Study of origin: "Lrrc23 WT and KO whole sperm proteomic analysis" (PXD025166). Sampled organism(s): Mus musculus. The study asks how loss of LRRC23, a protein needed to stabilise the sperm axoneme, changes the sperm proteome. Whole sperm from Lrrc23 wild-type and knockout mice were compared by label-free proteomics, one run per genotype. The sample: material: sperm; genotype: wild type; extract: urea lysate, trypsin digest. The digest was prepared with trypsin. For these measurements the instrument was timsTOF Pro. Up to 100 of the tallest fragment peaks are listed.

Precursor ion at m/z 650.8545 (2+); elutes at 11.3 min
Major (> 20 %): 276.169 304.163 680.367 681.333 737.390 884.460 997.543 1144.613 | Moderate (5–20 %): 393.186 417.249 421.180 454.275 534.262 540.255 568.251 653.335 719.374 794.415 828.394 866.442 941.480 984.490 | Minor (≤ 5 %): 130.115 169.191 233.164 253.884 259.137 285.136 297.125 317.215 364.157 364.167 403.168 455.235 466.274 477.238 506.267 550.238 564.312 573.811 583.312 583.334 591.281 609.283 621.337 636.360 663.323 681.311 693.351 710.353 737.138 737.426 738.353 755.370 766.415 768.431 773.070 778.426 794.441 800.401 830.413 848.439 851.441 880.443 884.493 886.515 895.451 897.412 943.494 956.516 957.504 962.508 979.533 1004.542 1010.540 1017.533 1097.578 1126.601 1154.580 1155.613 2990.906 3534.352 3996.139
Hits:
#1 [+57.0215]-VFIFGPEHIGK (confidence 70%)
Measured neutral mass: 1299.694 Da
Peak annotations: 884.460 y8, 737.390 y7, 997.543 y9, 1144.613 y10, 680.367 y6, 276.169 a2, 304.163 b2, 534.262 internal-PEHIG, 417.249 b3, 454.275 y4, 984.490 b8, 421.180 internal-GPEH, 866.442 y8-H2O, 719.374 y7-H2O, 979.533 y9-H2O, 1126.601 y10-H2O, 564.312 b4, 621.337 b5, 1097.578 b9, 1154.580 b10, 317.215 y3, 583.312 y5